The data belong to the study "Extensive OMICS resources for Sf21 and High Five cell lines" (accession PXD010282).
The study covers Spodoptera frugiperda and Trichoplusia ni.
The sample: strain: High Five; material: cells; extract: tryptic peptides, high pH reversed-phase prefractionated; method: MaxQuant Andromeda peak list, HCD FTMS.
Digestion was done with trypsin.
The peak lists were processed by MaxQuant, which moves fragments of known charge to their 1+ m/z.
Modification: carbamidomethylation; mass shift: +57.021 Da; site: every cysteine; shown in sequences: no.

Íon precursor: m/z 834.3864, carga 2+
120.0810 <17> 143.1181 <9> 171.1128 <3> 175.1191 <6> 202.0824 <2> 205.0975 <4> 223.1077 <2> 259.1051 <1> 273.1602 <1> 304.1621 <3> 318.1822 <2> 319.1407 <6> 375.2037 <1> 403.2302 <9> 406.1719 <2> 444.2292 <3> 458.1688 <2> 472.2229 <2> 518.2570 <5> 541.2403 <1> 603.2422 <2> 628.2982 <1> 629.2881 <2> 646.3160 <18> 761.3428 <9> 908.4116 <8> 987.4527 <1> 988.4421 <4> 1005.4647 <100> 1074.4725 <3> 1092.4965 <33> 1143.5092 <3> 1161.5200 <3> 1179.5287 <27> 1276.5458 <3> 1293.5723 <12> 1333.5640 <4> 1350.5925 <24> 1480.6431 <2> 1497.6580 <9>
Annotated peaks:
| m/z | ion |
|---|---|
| 1005.4647 | y8 |
| 1092.4965 | y9 |
| 1179.5287 | y10 |
| 1350.5925 | y12 |
| 646.3160 | y5 |
| 120.0810 | imm. F |
| 1293.5723 | y11 |
| 403.2302 | y3 |
| 143.1181 | a2 |
| 761.3428 | y6 |
| 1497.6580 | y13 |
| 908.4116 | y7 |
| 319.1407 | internal FGN |
| 175.1191 | y1 |
| 518.2570 | y4 |
| 1333.5640 | y12-NH3 |
| 205.0975 | internal FG |
| 988.4421 | y8-NH3 |
| 171.1128 | b2 |
| 304.1621 | y2 |
| 1276.5458 | y11-NH3 |
| 1161.5200 | y10-H2O |
| 1480.6431 | y13-NH3 |
| 629.2881 | y5-NH3 |
| 406.1719 | internal FGNS |
| 603.2422 | internal PFDQD |
| 318.1822 | b3 |
| 202.0824 | internal NS |
| 472.2229 | b5-NH3 |
| 987.4527 | y8-H2O |
| 259.1051 | internal GNS |
| 375.2037 | b4 |
Possible sequences:
#1 GIFGNSSPFDQDVER	confident, 99%
Theoretical neutral mass: 1666.7587 Da; Precursor mass error: -0.3 ppm; Intensity explained: 95%; Bonds covered: 13 of 14; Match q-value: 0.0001; Observed mass: 1666.758 Da